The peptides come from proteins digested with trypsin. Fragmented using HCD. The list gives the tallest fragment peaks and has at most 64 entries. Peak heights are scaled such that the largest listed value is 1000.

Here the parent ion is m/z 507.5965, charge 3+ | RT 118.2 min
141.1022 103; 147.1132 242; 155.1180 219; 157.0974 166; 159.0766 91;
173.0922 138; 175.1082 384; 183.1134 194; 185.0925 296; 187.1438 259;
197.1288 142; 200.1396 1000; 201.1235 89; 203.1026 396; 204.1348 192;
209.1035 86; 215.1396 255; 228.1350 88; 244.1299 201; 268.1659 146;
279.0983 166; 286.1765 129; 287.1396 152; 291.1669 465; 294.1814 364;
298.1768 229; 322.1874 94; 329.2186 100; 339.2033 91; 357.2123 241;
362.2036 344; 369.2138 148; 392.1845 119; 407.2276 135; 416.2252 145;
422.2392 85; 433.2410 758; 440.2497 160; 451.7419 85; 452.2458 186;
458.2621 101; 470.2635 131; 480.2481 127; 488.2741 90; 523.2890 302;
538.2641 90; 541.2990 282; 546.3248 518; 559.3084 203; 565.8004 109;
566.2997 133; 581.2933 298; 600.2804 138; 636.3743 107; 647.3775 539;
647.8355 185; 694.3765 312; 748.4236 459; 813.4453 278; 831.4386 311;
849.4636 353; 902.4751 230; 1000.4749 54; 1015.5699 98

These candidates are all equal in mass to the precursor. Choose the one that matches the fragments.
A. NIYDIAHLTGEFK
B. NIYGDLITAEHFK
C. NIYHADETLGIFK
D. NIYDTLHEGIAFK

Option: A; peptide: NIYDIAHLTGEFK.

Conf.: very high
Annotation: [(147.1132, "y1"), (200.1396, "a2"), (228.1350, "b2"), (294.1814, "y2"), (322.1874, "int. IAH"), (392.1845, "int. IYD"), (416.2252, "y7^2"), (451.7419, "y8^2"), (480.2481, "y4"), (565.8004, "y10^2"), (566.2997, "y10^2 M+1"), (581.2933, "y5"), (694.3765, "y6"), (831.4386, "y7"), (902.4751, "y8"), (1015.5699, "y9")]
Apparently also in the isolation window: TTLTAAITTTLAASGK, 3+, precursor 507.62. Ions: b2 203.1026, y2 204.1348, y3 291.1669, y4 362.2036, y5 433.2410, b5 488.2741, y6 546.3248, b6 559.3084, y7 647.3775, y8 748.4236